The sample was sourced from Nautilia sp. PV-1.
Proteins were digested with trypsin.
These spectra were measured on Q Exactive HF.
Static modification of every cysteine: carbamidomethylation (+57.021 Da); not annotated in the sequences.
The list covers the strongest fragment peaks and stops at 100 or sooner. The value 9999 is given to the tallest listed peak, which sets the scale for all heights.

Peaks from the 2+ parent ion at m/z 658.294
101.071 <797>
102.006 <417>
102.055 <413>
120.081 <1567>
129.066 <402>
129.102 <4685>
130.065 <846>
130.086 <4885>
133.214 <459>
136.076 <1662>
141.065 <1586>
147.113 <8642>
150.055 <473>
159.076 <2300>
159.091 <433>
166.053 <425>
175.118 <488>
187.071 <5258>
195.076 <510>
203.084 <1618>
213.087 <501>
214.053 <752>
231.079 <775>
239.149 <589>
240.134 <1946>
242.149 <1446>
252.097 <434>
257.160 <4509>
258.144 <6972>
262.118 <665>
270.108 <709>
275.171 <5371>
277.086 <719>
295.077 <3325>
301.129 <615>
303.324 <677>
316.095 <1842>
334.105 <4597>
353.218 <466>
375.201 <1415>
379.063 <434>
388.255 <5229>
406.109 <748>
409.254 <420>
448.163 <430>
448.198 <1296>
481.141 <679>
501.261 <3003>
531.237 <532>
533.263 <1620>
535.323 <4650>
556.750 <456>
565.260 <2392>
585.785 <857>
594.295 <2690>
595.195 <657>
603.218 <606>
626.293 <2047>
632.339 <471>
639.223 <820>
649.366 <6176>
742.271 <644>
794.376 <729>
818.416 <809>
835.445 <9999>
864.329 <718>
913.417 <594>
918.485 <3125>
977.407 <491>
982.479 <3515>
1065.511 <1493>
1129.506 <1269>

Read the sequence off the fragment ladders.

Precursor at m/z 658.294 and 2+, hence neutral mass 1314.573 Da.

y series, read from the C-terminus, starting from water plus a proton (19.018):
y1 147.113: +128.095 = K
y2 275.171: +128.058 = Q
y3 388.255: +113.084 = L/I
y4 535.323: +147.068 = F
y5 649.366: +114.043 = N
y6 835.445: +186.079 = W
y7 982.479: +147.034 = M(+15.99)
y8 1129.506: +147.027 = M(+15.99)
Step from the last y ion to MH+: 186.07 = a gap that fits W, or A + D, or E + G (order open)

Stepping through the b ions from the N-terminus, beginning from a proton (1.007):
b(n) 187.071: +186.064 = a gap that fits W, or A + D, or E + G (order open)
b(n) 334.105: +147.034 = M(+15.99)
b(n) 481.141: +147.036 = M(+15.99)

What the steps support is [186.064]M[+15.9949]M[+15.9949]WNFLQK; they leave the rest open. L = Leu or Ile.

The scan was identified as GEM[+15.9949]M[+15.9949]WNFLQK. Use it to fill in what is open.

Gap 186.064 -> GE (186.064)
Its calculated mass is 1314.574 Da, and the precursor gives 1314.573.

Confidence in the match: high, 99%
Ion assignments: 101.071 imm Q, 102.055 imm E, 120.081 imm F, 129.102 y1-H2O, 130.086 y1-NH3, 147.113 y1, 159.076 a2, 159.091 imm W, 187.071 b2, 242.149 int LQ, 257.160 y2-H2O, 258.144 y2-NH3, 262.118 int NF, 270.108 b3-CH4SO, 275.171 y2, 277.086 int EM[+15.9949], 295.077 int M[+15.9949]M[+15.9949], 301.129 int WN, 316.095 b3-H2O, 334.105 b3, 375.201 int NFL, 388.255 y3, 448.163 int M[+15.9949]WN, 448.198 int WNF, 481.141 b4, 533.263 y8-CH4SO++, 535.323 y4, 556.750 y8-NH3++, 565.260 y8++, 595.195 int M[+15.9949]M[+15.9949]WN, 603.218 b5-CH4SO, 626.293 precursor-CH4SO++, 632.339 y5-NH3, 649.366 y5, 818.416 y6-NH3, 835.445 y6, 864.329 b7-CH4SO, 918.485 y7-CH4SO, 982.479 y7, 1065.511 y8-CH4SO, 1129.506 y8